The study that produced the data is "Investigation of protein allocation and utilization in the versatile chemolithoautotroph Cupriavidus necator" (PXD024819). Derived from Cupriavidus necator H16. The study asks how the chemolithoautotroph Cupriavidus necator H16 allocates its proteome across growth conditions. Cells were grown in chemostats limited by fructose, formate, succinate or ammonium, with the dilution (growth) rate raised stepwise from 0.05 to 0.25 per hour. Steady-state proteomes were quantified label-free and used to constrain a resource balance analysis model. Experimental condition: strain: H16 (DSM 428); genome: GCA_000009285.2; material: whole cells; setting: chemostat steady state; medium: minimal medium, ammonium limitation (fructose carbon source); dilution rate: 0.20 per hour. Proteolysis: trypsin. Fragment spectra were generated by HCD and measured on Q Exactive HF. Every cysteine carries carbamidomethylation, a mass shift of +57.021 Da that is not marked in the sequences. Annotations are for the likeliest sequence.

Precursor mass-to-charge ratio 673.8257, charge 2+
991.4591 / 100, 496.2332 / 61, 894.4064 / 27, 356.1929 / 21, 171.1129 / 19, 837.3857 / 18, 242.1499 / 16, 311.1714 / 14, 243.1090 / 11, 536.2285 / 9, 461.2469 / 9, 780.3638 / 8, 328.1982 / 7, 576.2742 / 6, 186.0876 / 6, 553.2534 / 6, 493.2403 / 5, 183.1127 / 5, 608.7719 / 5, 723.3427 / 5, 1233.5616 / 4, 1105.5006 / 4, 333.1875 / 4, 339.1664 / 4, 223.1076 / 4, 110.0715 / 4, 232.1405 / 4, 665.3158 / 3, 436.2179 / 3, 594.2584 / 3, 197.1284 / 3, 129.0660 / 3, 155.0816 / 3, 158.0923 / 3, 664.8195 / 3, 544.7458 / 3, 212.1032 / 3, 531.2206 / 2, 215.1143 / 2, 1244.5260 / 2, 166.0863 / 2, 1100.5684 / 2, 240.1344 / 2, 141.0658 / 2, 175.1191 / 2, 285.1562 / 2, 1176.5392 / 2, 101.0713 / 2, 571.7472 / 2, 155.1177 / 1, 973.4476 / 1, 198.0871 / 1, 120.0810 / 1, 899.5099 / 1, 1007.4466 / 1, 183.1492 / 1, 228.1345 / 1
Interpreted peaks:
101.0713 imm. Q
120.0810 imm. F
129.0660 internal-GA
155.0816 internal-PG
158.0923 y(1)-NH3
171.1129 b(2)
175.1191 y(1)
186.0876 internal-AN
212.1032 internal-NP
215.1143 y(2)-NH3
232.1405 y(2)
242.1499 b(3)
243.1090 internal-GAN
328.1982 a(4)
333.1875 y(3)
339.1664 b(4)-NH3
356.1929 b(4)
436.2179 b(5)-NH3
461.2469 y(4)
493.2403 b(6)-NH3
496.2332 y(10)++
531.2206 internal-PGGGFD
544.7458 y(11)-NH3++
553.2534 y(11)++
576.2742 y(5)
608.7719 y(13)-NH3++
664.8195 prec-H2O++
665.3158 prec-NH3++
723.3427 y(6)
780.3638 y(7)
837.3857 y(8)
894.4064 y(9)
973.4476 y(10)-H2O
991.4591 y(10)
1105.5006 y(11)
1176.5392 y(12)
1233.5616 y(13)
Leading candidate: IGANPGGGFDQTGR (prob. 99%)
Modifications: none | Theoretical neutral mass: 1345.6375 Da | Cleavages seen: 13 of 13 | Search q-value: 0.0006 | Observed mass: 1345.637 Da | Peptide ends: one end was not made by the enzyme | Residues the ladder does not order: none